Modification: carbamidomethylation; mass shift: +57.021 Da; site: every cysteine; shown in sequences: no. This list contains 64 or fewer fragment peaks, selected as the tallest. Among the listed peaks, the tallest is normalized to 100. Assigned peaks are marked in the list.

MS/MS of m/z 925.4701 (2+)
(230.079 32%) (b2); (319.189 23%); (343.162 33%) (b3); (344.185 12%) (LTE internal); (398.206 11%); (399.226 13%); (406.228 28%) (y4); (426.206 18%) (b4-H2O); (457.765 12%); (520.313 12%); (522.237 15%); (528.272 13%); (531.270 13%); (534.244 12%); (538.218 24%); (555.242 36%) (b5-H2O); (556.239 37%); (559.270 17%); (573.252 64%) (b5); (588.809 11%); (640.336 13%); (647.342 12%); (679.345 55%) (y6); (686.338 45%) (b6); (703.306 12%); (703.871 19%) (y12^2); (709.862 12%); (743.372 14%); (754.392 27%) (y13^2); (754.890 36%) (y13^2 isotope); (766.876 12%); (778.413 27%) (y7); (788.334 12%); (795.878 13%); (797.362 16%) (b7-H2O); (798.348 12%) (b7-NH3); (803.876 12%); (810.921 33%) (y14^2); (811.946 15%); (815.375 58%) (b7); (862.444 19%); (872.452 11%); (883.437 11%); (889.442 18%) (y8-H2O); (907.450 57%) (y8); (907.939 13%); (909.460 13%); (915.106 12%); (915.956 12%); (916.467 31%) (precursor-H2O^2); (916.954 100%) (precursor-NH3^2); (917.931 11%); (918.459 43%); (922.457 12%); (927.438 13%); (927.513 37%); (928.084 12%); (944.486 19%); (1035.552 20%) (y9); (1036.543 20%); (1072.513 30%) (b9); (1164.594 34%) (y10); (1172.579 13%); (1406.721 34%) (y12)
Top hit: NDLTEIEKEVCLSTAK
Certainty: 99%
Other contenders: none in contention
Mods: only the fixed ones
Mass error: +6.3 ppm
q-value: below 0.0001
Measured neutral mass: 1848.926 Da
Order not shown by the fragments: N1-D2, C11-L12, S13-K16

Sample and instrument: Organism(s): Adineta vaga. Sample conditions: material: whole animal soluble protein extract. The peptides result from digestion with trypsin. The measurements were made on timsTOF Pro.